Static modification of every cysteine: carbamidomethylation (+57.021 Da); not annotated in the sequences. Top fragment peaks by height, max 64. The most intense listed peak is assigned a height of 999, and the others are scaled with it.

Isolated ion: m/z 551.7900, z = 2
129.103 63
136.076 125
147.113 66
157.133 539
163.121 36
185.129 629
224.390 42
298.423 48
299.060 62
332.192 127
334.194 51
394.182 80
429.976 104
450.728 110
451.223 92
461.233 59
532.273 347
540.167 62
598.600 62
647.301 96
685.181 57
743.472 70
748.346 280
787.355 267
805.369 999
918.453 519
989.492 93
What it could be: {"LALGTDAEGQK": "99%"}
Mods: none | Formula: C46H79N13O18 | Cleavages seen: 9 of 10 | Protein: Syntaxin-binding protein 3 (STXBP3, O00186) | Position in protein: 372-382 | Organism: Homo sapiens | Residues the ladder does not order: G9-Q10
Matched peaks:
129.103 63 y_1-H2O
136.076 125 unassigned
147.113 66 y_1
157.133 539 a_2
163.121 36 unassigned
185.129 629 b_2
224.390 42 unassigned
298.423 48 unassigned
299.060 62 unassigned
332.192 127 y_3
334.194 51 unassigned
394.182 80 y_8-H2O(2+)
429.976 104 unassigned
450.728 110 y_9-H2O(2+)
451.223 92 unassigned
461.233 59 y_4
532.273 347 y_5
540.167 62 unassigned
598.600 62 unassigned
647.301 96 y_6
685.181 57 unassigned
743.472 70 unassigned
748.346 280 y_7
787.355 267 y_8-H2O
805.369 999 y_8
918.453 519 y_9
989.492 93 y_10

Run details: Organism: Homo sapiens. The fragments were produced by HCD.